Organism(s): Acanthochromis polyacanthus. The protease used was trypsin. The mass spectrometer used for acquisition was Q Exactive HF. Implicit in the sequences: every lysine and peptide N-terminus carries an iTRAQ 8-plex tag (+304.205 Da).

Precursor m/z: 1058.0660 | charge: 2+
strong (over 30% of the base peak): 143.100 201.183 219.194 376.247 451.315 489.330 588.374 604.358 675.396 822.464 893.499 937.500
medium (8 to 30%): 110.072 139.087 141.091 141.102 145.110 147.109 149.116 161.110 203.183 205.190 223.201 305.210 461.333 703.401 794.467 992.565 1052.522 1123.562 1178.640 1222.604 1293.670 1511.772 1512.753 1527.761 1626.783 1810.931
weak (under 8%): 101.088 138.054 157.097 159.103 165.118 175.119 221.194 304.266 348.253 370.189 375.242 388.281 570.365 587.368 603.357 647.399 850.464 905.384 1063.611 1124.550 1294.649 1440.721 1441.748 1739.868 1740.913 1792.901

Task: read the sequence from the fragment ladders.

The 2+ precursor ion, m/z 1058.0660, has neutral mass 2114.117 Da.

With water plus a proton (19.018) as the starting point, the y ladder from the C-terminus reads:
y1 451.315: +432.297 = K(+304.21)
y2 588.374: +137.059 = H
y3 703.401: +115.027 = D
y4 850.464: +147.063 = F
y5 937.500: +87.036 = S
y6 1052.522: +115.022 = D
y7 1123.562: +71.040 = A
y9 1293.670: +170.108 = possibly A + V, or G + L/I
y10 1440.721: +147.051 = F
y11 1511.772: +71.051 = A
y12 1626.783: +115.011 = D
y13 1739.868: +113.085 = L/I
From: last y ion; to: whole peptide (MH+); difference: 375.26 = A with the terminal +304.21

b series, reading in from the N-terminus, initial value a proton (1.007):
b1 376.247: +375.240 = A with the terminal +304.21
b2 489.330: +113.083 = L/I
b3 604.358: +115.028 = D
b4 675.396: +71.038 = A
b5 822.464: +147.068 = F
b6 893.499: +71.035 = A
b7 992.565: +99.066 = V
b8 1063.611: +71.046 = A
b9 1178.640: +115.029 = D
b ion 1527.761: +349.121 = a gap, left open
End of the b ladder to MH+ - H2O: 569.35 = possibly H + K(+304.21)

So the match is ALDAFAVADSFDHK, and its mass works out to 2114.126 Da. The mass differences alone cannot distinguish L from I.

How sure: almost certain
Ion assignments:
y1: 451.315
y2: 588.374
y3: 703.401
y4: 850.464
y5: 937.500
y6: 1052.522
y7: 1123.562
y9: 1293.670
y10: 1440.721
y11: 1511.772
y12: 1626.783
y13: 1739.868
b1: 376.247
b2: 489.330
b3: 604.358
b4: 675.396
b5: 822.464
b6: 893.499
b7: 992.565
b8: 1063.611
b9: 1178.640
b12: 1527.761
y2-H2O: 570.365
a1: 348.253
a2: 461.333
a4: 647.399
a5: 794.467
imm(H): 110.072
whole tag: 305.210